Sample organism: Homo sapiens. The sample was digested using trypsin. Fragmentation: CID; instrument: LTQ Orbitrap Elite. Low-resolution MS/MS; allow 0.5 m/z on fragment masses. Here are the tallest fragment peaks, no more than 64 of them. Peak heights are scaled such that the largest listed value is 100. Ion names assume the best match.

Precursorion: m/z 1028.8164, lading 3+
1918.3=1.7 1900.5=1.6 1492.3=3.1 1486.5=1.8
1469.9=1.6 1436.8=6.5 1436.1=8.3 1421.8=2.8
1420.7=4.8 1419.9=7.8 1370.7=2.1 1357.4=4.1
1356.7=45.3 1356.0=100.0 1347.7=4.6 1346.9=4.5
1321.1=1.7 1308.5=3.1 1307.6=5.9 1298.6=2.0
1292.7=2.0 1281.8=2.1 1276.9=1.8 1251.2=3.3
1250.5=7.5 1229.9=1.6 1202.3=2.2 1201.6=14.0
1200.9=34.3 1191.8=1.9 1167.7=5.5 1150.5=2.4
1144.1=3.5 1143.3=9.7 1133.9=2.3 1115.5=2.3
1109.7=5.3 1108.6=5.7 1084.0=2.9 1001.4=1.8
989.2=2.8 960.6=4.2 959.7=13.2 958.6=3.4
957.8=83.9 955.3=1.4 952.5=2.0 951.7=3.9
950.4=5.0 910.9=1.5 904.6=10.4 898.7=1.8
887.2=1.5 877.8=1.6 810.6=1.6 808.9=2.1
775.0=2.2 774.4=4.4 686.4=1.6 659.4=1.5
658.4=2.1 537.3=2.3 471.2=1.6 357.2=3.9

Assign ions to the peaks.
y5 at 658.4; y8 at 1108.6; y11 at 1419.9; y16++ at 959.7; y19++ at 1143.3; y20++ at 1200.9; y21++ at 1250.5; y23++ at 1356.0; y24++ at 1436.1; y24+++ at 957.8; b10 at 1167.7; b18++ at 989.2; y23-H2O++ at 1346.9; b3-H2O at 357.2; b10-NH3 at 1150.5

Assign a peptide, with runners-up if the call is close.
* ITC[Carbamidomethyl]PNVDGYFPSSVKPTITWYMGC[Carbamidomethyl]YK (almost certain, 99%)

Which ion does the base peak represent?
Ion: y23++. m/z: 1356.0. Corresponds to the last 23 residues (PNVDGYFPSSVKPTITWYMGCYK), charge 2+.

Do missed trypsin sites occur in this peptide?
The peptide contains none.

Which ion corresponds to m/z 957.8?
The ion at m/z 957.8 is y24+++, corresponding to the last 24 residues (CPNVDGYFPSSVKPTITWYMGCYK), charge 3+.

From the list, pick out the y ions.
y5, y8, y11, y16, y19, y20, y21, y23 and y24.